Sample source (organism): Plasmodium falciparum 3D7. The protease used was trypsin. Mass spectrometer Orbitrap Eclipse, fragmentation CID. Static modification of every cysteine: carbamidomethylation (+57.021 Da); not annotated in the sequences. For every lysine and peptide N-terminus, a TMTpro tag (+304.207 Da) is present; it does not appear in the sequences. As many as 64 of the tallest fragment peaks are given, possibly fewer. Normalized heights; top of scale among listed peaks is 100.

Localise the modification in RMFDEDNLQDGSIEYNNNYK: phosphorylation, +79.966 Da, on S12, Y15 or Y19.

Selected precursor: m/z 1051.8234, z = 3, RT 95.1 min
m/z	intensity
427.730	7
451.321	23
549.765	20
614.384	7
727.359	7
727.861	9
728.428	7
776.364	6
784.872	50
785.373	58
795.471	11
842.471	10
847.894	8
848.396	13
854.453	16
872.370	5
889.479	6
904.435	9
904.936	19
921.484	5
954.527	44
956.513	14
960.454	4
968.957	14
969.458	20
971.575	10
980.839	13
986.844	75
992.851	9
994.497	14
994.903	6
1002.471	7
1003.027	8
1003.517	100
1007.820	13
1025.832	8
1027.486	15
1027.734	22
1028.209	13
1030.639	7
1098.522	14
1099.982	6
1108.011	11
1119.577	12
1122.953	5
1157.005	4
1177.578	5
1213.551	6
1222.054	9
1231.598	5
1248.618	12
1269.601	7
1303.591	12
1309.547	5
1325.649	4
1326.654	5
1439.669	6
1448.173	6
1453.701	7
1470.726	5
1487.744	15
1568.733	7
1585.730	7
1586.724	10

The residue carrying it is S12: RMFDEDNLQDGS(ph)IEYNNNYK. y6 at 1119.577 and y7 at 1248.618 can be explained by S12 but not by Y15. Evidence: y5 at 956.513, y6 at 1119.577 and y7 at 1248.618. Fits S12. Does not fit Y19.

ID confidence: 99%
Assigned peaks: 427.73 is b4++, 451.32 is y1, 549.77 is b6++, 614.38 is y2, 727.36 is b9++, 727.86 is b9++ M+1, 728.43 is y3, 776.36 is b10-NH3++, 784.87 is b10++, 785.37 is b10++ M+1, 842.47 is y4, 847.89 is b12-H3PO4++, 848.40 is b12-H3PO4++ M+1, 854.45 is b4, 904.44 is b13-H3PO4++, 956.51 is y5, 968.96 is b14-H3PO4++, 969.46 is b14-H3PO4++ M+1, 1098.52 is b6, 1119.58 is y6, 1231.60 is y7-NH3, 1248.62 is y7, 1325.65 is b8, 1326.65 is b8 M+1, 1453.70 is b9, 1487.74 is y10-H3PO4, 1568.73 is b10, 1585.73 is y10, 1586.72 is y10 M+1